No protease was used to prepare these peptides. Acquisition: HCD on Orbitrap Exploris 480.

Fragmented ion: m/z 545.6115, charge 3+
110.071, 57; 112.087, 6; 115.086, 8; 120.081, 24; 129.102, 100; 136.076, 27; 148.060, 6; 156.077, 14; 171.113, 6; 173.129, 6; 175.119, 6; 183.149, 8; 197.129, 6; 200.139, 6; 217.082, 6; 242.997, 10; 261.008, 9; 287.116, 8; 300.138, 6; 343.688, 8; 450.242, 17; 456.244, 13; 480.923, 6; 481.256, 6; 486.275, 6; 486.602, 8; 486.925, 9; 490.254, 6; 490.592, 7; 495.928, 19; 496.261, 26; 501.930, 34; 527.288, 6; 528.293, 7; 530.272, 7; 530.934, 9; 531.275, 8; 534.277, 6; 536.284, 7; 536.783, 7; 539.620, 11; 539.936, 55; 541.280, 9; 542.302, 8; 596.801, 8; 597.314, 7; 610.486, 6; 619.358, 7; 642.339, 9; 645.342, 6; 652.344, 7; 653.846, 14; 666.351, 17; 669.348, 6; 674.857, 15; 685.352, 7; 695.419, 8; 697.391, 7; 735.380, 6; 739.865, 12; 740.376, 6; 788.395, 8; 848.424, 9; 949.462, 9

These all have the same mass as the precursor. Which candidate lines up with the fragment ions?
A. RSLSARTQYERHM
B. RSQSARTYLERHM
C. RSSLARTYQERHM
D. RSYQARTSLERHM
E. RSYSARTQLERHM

Which one? B, RSQSARTYLERHM. In terms of matched b and y ions, the counts are 4 for A, 9 for B, 4 for C, 5 for D and 5 for E.

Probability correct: 99%
Annotation:
110.071  immonium H
112.087  immonium R-NH3
136.076  immonium Y
287.116  y2
343.688  b6^2
530.272  b5
539.936  precursor-NH3^3
596.801  b10^2
666.351  b11-NH3^2
669.348  b6-NH3
674.857  b11^2
685.352  y5
739.865  y12^2
848.424  y6
949.462  y7